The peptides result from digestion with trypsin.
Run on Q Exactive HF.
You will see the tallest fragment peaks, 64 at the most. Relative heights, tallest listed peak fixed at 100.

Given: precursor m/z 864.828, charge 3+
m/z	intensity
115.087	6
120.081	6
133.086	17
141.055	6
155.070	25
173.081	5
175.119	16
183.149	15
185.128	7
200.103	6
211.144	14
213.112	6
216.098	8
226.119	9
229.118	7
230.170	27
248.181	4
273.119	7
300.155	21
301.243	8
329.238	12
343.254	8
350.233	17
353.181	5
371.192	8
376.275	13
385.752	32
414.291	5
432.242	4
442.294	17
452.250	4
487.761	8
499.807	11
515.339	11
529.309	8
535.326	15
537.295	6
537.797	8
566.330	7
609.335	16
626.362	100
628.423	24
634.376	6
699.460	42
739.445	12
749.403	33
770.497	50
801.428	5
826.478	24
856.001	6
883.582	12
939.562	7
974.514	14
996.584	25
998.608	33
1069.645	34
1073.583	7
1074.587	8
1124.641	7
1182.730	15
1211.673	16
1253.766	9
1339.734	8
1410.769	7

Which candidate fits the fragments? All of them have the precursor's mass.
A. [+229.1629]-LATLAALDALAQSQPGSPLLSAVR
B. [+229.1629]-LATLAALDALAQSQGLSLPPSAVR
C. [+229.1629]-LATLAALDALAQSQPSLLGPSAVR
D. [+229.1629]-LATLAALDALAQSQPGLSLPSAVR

B: [+229.1629]-LATLAALDALAQSQGLSLPPSAVR. b and y ion matches: 17 for A, 22 for B, 18 for C and 18 for D.

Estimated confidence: 0.99
Interpreted peaks:
| m/z | ion |
|---|---|
| 175.119 | y1 |
| 529.309 | y5 |
| 626.362 | y6 |
| 739.445 | y7 |
| 826.478 | y8 |
| 939.562 | y9 |
| 996.584 | y10 |
| 1124.641 | y11 |
| 1211.673 | y12 |
| 1339.734 | y13 |
| 1410.769 | y14 |
| 343.254 | b1 |
| 414.291 | b2 |
| 515.339 | b3 |
| 628.423 | b4 |
| 699.460 | b5 |
| 770.497 | b6 |
| 883.582 | b7 |
| 998.608 | b8 |
| 1069.645 | b9 |
| 1182.730 | b10 |
| 1253.766 | b11 |
| 609.335 | y6-NH3 |
| 183.149 | internal-LP-CO |
| 185.128 | internal-LA |
| 200.103 | internal-AQ |
| 211.144 | internal-LP |
| 216.098 | internal-QS |
| 229.118 | internal-LD |
| 273.119 | internal-SQG |
| 300.155 | internal-ALD |
| 353.181 | internal-PPSA |
| 371.192 | internal-AALD |
| 452.250 | internal-PPSAV |
| 230.170 | tag ion |